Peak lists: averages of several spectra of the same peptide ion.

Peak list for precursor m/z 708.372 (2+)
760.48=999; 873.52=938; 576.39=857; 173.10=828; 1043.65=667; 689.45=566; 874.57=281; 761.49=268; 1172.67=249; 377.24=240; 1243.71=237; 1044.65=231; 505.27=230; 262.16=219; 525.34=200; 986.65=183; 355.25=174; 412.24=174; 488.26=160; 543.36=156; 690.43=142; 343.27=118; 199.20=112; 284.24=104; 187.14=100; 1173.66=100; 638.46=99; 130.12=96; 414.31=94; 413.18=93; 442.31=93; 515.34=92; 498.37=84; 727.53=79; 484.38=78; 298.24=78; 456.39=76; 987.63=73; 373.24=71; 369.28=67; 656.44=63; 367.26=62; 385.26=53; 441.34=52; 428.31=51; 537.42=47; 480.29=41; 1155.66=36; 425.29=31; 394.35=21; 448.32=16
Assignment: TAAEGLLAIAQDDK
Estimated confidence: confident, 99%
Next best: none
Modified residues: none; Elemental formula: C60H102N16O23; Monoisotopic mass: 1414.7304 Da; Intensity explained: 86%; Taxon: Zea mays; Order taken from the database: T1-A2, D13-K14
Peaks accounted for:
760.48=999 (y7); 873.52=938 (y8); 576.39=857 (y5); 173.10=828 (b2); 1043.65=667 (y10); 689.45=566 (y6); 874.57=281 (y8 13C); 761.49=268 (y7 13C); 1172.67=249 (y11); 377.24=240 (y3); 1243.71=237 (y12); 1044.65=231 (y10 13C); 505.27=230 (y4); 262.16=219 (y2); 525.34=200 (b6-H2O); 986.65=183 (y9); 355.25=174 (b4-H2O); 412.24=174 (b5-H2O); 488.26=160 (y4-NH3); 543.36=156 (b6); 690.43=142 (y6 13C); 343.27=118 (n/a); 199.20=112 (n/a); 284.24=104 (n/a); 187.14=100 (n/a); 1173.66=100 (y11 13C); 638.46=99 (b7-H2O); 130.12=96 (y1-NH3); 414.31=94 (n/a); 413.18=93 (n/a); 442.31=93 (n/a); 515.34=92 (a6); 498.37=84 (n/a); 727.53=79 (b8); 484.38=78 (n/a); 298.24=78 (n/a); 456.39=76 (n/a); 987.63=73 (y9 13C); 373.24=71 (b4); 369.28=67 (n/a); 656.44=63 (b7); 367.26=62 (n/a); 385.26=53 (n/a); 441.34=52 (n/a); 428.31=51 (y8-H2O++); 537.42=47 (n/a); 480.29=41 (n/a); 1155.66=36 (y11-NH3); 425.29=31 (n/a); 394.35=21 (n/a); 448.32=16 (n/a)

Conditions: Sample origin: Zea mays. How were the ions fragmented? By HCD. Fragment tolerance: 0.5 m/z.